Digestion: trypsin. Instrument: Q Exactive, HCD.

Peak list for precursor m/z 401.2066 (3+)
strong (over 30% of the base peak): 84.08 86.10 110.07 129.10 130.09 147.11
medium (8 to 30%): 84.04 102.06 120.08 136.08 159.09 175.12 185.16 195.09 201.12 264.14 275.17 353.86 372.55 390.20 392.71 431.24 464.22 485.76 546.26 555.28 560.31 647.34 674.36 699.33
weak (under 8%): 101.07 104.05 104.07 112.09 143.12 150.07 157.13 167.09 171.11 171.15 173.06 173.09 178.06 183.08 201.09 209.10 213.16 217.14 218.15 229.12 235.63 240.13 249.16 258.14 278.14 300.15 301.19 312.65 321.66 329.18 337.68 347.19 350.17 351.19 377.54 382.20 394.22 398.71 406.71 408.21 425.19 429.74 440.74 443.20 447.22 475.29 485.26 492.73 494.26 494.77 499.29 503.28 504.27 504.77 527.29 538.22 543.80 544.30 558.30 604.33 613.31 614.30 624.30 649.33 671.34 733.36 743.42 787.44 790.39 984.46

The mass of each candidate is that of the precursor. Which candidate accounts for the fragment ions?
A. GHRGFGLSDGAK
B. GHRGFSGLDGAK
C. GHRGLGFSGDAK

Selected: B, GHRGFSGLDGAK.

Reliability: very strong, 99%
Assignments:
147.11: y1
218.15: y2
275.17: y3
390.20: y4
503.28: y5
560.31: y6
647.34: y7
504.27: y10^2
382.20: y11^3
195.09: b2
351.19: b3
408.21: b4
555.28: b5
278.14: b5^2
321.66: b6^2
699.33: b7
350.17: b7^2
406.71: b8^2
464.22: b9^2
984.46: b10
492.73: b10^2
129.10: y1-H2O
130.09: y1-NH3
201.12: y2-NH3
258.14: y3-NH3
624.30: b6-H2O
312.65: b6-H2O^2
167.09: a2
527.29: a5
671.34: a7
143.12: internal GL-CO
171.11: internal GL
173.06: internal DG
229.12: internal LD
84.08: imm K-NH3
86.10: imm L/I
110.07: imm H
112.09: imm R-NH3
120.08: imm F